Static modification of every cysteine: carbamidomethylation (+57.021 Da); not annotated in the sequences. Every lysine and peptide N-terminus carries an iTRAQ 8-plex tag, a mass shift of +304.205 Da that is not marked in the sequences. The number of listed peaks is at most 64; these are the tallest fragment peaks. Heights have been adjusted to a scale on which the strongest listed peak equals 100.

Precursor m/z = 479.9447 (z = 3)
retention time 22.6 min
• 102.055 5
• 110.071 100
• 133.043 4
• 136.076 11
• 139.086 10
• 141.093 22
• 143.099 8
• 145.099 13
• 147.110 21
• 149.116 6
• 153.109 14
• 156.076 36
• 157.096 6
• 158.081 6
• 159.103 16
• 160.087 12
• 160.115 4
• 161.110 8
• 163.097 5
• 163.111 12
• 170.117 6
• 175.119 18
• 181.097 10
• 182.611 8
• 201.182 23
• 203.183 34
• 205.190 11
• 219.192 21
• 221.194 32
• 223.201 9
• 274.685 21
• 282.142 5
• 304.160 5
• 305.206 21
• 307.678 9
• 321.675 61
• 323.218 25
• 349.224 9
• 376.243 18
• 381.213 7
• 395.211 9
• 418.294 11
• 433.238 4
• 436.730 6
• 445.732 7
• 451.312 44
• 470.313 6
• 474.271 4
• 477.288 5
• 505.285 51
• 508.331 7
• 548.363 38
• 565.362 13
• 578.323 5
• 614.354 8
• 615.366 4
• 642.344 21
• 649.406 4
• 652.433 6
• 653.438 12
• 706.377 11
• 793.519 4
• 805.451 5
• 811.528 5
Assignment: AEHFTPK
Reliability: secure
PTMs: only the fixed ones | Formula: C52[13C]14H104N16[15N]2O17 | Calculated monoisotopic mass: 1436.8237 Da | Share of listed intensity explained: 44% | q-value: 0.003 | Order not fixed by the main ion series: none
What each peak is: 451.312 y1, 548.363 y2, 274.685 y2(2+), 649.406 y3, 376.243 b1, 505.285 b2, 642.344 b3, 321.675 b3(2+), 395.211 b4(2+), 445.732 b5(2+), 436.730 b5-H2O(2+), 477.288 a2, 614.354 a3, 474.271 prec-NH3(3+), 102.055 imm. E, 110.071 imm. H, 305.206 whole tag

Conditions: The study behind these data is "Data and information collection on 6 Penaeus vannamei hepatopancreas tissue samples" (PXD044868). The sample was taken from Penaeus vannamei. Shrimp (Penaeus vannamei) were injected with dsRNA against interferon regulatory factor (PvIRF) or control EGFP dsRNA, then infected with white spot syndrome virus 12 h later. Hepatopancreas was collected 12 h after infection, pooled into three subgroups per group, and profiled by iTRAQ quantitative proteomics. Protease for the digest: trypsin. Recorded on Q Exactive HF.